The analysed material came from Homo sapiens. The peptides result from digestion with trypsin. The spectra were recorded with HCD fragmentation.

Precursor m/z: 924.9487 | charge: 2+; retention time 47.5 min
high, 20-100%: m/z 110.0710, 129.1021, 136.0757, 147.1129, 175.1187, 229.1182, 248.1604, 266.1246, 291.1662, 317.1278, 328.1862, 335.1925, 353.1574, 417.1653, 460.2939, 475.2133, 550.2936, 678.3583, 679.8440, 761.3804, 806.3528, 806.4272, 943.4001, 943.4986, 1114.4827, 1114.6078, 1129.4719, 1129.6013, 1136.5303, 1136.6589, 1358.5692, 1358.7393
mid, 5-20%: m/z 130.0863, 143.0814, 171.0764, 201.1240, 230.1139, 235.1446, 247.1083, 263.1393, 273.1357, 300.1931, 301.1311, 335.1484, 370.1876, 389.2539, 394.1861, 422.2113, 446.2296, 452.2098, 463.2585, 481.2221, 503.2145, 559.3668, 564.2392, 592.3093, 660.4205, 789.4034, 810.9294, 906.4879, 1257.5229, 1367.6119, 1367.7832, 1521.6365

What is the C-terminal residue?
Lysine, symbol K.

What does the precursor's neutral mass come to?
M = (m/z − 1.00728) × 2 = 1847.883 Da.

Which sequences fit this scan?
LDVYTQWHQQSQSTK [99%]

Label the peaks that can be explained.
[(110.0710, "imm(H)"), (129.1021, "y1-H2O"), (130.0863, "y1-NH3"), (136.0757, "imm(Y)"), (147.1129, "y1"), (201.1240, "a2"), (229.1182, "b2"), (248.1604, "y2"), (300.1931, "a3"), (328.1862, "b3"), (335.1925, "y3"), (394.1861, "internal HQQ"), (446.2296, "y4-NH3")]

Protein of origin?
Palladin (PALLD, Q8WX93), residues 1323 to 1337.